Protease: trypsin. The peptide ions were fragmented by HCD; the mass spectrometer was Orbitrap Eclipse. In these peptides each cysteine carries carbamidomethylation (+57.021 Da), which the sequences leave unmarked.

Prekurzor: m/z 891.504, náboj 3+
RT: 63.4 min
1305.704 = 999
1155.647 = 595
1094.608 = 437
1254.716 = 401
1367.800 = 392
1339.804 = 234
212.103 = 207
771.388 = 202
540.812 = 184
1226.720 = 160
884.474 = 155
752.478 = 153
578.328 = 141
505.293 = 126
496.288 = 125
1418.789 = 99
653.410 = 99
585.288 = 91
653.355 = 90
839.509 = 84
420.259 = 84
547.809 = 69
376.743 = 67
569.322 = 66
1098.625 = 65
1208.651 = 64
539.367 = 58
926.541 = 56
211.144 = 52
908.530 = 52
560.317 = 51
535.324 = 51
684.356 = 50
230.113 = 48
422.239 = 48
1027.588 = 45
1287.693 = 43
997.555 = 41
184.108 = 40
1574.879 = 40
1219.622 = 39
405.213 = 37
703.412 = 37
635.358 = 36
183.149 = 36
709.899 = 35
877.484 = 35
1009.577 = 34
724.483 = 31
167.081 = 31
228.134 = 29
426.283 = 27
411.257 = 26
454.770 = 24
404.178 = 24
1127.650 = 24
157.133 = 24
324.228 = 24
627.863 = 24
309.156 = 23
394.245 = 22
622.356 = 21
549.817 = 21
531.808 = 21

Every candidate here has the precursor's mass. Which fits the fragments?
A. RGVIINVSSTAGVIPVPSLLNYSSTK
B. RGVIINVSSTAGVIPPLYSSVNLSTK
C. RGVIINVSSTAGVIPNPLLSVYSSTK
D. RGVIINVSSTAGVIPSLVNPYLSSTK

C, namely RGVIINVSSTAGVIPNPLLSVYSSTK. Matches among the b and y ions: 23 for A, 22 for B, 29 for C and 22 for D.

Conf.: very high
Peaks accounted for: 183.149: internal-IP-CO, 184.108: internal-PN-CO, 211.144: internal-IP, 212.103: internal-PN, 228.134: internal-IN, 230.113: internal-TAG, 309.156: internal-PNP, 324.228: internal-PLL, 376.743: b7^2, 411.257: b8-H2O^2, 420.259: b8^2, 422.239: internal-IPNP, 426.283: b4, 454.770: b9-H2O^2, 505.293: b10-H2O^2, 535.324: internal-PNPLL, 539.367: b5, 540.812: b11-H2O^2, 547.809: y10^2, 549.817: b11^2, 569.322: b12-H2O^2, 578.328: b12^2, 585.288: y5, 622.356: internal-PNPLLS, 627.863: b13^2, 653.355: y12^2, 653.410: b6, 684.356: y6, 709.899: y13^2, 724.483: a7, 752.478: b7, 771.388: y7, 839.509: b8, 884.474: y8, 908.530: b9-H2O, 926.541: b9, 997.555: y9, 1009.577: b10-H2O, 1027.588: b10, 1094.608: y10, 1098.625: b11, 1127.650: a12, 1155.647: b12, 1208.651: y11, 1226.720: a13, 1254.716: b13, 1287.693: y12-H2O, 1305.704: y12, 1339.804: a14, 1367.800: b14, 1418.789: y13, 1574.879: y15